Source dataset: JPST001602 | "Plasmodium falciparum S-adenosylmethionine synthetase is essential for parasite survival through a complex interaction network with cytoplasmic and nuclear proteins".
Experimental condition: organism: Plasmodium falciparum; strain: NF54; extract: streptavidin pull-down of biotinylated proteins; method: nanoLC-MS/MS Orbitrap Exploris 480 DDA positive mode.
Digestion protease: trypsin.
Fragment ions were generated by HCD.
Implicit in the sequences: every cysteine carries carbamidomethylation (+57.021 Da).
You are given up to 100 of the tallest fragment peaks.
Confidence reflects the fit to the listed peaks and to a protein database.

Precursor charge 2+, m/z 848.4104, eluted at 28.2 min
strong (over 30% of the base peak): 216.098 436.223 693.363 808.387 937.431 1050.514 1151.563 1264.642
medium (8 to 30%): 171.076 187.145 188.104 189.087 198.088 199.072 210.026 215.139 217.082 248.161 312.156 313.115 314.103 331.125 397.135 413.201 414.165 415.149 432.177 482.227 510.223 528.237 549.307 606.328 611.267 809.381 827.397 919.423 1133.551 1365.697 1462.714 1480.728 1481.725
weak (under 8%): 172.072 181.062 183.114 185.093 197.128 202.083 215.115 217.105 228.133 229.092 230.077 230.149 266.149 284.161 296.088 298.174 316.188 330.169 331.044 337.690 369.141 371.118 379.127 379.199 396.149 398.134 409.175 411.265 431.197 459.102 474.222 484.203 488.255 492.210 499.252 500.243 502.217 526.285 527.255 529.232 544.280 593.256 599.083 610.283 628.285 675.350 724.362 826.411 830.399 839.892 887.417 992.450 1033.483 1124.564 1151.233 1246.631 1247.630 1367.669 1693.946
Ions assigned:
mz,ion
248.161,y2 +TK
379.199,y3 +M
436.223,y4 +G
549.307,y5 +I
606.328,y6 +G
693.363,y7 +S
808.387,y8 +D
937.431,y9 +E
1050.514,y10 +I
1151.563,y11 +T
1264.642,y12 +L
1365.697,y13 +T
1480.728,y14 +N[Deamidated]
216.098,b2 +TN
331.125,b3 +N[Deamidated]
432.177,b4 +T
230.149,y2-18
675.350,y7-18
919.423,y9-18
1033.483,y10-17
1133.551,y11-18
1246.631,y12-18
1247.630,y12-17
1462.714,y14-18
198.088,b2-18
199.072,b2-17
313.115,b3-18
414.165,b4-18
415.149,b4-17
188.104,a2
839.892,precursor-17(2+)
187.145,internal TL-28
189.087,internal N[Deamidated]T-28
197.128,internal TL-18
202.083,internal NN[Deamidated]-28
215.139,internal TL
217.082,internal N[Deamidated]T
228.133,internal GIG
230.077,internal NN[Deamidated]
298.174,internal TLT-18
312.156,internal N[Deamidated]TL-18
316.188,internal TLT
330.169,internal N[Deamidated]TL
1481.725,y14+i
Sequence: TNN[Deamidated]TLTIEDSGIGMTK
Confidence: 98%
Next best: -
Precursor mass error: +1.7 ppm
Bond coverage: 13 of 15
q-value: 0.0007
Measured neutral mass: 1694.806 Da